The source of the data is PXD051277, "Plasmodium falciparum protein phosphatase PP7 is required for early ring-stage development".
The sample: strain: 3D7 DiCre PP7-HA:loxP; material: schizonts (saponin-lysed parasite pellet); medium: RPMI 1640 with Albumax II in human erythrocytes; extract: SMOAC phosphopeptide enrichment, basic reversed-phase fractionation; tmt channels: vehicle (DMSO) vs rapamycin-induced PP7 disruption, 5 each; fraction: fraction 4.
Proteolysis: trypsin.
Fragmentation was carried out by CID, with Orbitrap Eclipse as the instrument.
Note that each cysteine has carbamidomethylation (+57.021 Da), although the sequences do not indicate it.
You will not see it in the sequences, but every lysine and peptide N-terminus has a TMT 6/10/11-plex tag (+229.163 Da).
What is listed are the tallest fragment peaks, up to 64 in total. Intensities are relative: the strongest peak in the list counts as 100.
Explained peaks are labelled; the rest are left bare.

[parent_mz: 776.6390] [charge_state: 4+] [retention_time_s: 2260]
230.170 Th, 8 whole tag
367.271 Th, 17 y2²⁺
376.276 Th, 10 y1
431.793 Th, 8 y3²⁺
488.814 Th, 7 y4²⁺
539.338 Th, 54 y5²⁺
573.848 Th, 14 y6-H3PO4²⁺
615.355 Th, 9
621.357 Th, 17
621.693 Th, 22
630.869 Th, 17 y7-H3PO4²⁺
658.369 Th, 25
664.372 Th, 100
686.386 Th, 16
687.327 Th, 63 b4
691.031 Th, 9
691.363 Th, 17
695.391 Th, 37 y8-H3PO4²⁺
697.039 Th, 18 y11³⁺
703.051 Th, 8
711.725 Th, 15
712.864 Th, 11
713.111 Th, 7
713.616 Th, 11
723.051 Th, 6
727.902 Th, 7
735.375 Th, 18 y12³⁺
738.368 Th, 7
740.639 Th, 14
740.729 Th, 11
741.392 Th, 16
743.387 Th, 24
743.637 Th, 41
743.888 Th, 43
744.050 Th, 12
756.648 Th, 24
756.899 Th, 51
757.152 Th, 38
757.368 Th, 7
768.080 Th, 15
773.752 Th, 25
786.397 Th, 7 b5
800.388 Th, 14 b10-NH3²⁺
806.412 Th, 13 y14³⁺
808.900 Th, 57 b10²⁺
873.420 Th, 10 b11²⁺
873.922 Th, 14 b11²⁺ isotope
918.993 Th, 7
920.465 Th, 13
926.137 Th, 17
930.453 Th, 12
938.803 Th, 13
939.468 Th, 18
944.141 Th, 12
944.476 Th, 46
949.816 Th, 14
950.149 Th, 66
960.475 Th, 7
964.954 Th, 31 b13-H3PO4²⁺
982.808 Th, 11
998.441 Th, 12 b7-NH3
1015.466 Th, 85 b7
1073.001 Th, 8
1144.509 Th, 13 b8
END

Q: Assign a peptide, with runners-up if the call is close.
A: NNNDVNDEKDENS[Phospho]TNEKK 90% or NNNDVNDEKDENST[Phospho]NEKK 5%
Localization is not certain.

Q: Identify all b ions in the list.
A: b4, b5, b7, b8, b10 and b11.

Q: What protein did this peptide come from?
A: Uncharacterized protein (PF3D7_1313800, C0H5B3), residues 2914 to 2931.

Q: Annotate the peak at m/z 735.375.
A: That peak, m/z 735.375, is y12³⁺: the last 12 residues (DEKDENSTNEKK), charge 3+.

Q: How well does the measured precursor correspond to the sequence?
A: The deviation from the calculated m/z of 776.6392 is -0.3 ppm.